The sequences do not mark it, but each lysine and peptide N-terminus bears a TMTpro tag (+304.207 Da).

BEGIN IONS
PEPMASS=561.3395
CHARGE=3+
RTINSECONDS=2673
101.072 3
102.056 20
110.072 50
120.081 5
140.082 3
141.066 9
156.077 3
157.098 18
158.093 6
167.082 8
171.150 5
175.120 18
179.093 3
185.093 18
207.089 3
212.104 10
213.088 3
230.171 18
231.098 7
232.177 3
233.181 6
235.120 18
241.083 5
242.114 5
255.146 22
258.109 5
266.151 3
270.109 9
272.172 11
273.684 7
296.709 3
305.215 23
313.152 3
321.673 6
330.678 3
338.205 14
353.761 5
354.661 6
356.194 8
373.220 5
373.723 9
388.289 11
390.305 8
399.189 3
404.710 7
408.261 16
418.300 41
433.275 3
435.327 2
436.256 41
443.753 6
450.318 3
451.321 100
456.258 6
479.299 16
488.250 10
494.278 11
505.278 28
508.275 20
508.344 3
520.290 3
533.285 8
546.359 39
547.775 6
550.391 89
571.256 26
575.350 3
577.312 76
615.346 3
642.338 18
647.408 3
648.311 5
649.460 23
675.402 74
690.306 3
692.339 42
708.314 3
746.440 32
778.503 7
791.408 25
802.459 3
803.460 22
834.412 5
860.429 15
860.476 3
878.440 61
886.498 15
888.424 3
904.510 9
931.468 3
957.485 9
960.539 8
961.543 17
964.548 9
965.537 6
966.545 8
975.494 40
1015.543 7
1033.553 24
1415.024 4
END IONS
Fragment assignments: y1 +K = 451.32, y2 +V = 550.39, y3 +V = 649.46, y4 +E = 778.50, b1 +I = 418.30, b2 +Q = 546.36, b3 +E = 675.40, b4 +A = 746.44, b5 +G = 803.46, b6 +T = 904.51, b7 +E = 1033.55, b6-H2O = 886.50, b7-H2O = 1015.54, a1 = 390.31, a3 = 647.41, internal EAG = 258.11, immonium Q = 101.07, immonium E = 102.06, whole tag = 305.22
Hits:
#1 IQEAGTEVVK [very strong, 99%]
Modifications: only the fixed ones | Chemical formula: C62[13C]14H130N14[15N]4O23 | Bonds covered: 9 of 9 | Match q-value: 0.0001 | Protein: Malate dehydrogenase, mitochondrial (Mdh2, P08249) | Location: 230-239 | Measured neutral mass: 1680.997 Da

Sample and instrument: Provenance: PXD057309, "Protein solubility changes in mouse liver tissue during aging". This sample is of Mus musculus origin. The sample: run type: fraction series; material: liver; fraction: 31. Digest: trypsin. Acquisition details: instrument Orbitrap Exploris 480, fragmentation HCD.